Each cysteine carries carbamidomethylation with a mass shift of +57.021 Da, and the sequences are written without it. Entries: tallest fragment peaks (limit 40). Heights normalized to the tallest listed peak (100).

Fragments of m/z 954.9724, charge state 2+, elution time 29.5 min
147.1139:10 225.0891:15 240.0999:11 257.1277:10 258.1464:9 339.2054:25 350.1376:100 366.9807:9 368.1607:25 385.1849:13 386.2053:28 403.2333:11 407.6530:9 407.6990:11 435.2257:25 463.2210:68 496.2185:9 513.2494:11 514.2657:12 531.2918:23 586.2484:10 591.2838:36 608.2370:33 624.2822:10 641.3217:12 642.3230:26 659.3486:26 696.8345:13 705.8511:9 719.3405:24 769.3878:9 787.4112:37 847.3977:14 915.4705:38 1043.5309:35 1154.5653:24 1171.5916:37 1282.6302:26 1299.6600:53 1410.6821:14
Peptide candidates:
* TLPGLQQQQQQQQQQQ [0.60]
* HRPQEAFREALHM[+15.9949]DR [0.10]
Neutral mass: 1907.930 Da
Fragment assignments (best match): 385.1849 (y(3)-H2O)

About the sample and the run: The sample was obtained from Homo sapiens. The data were collected using HCD fragmentation.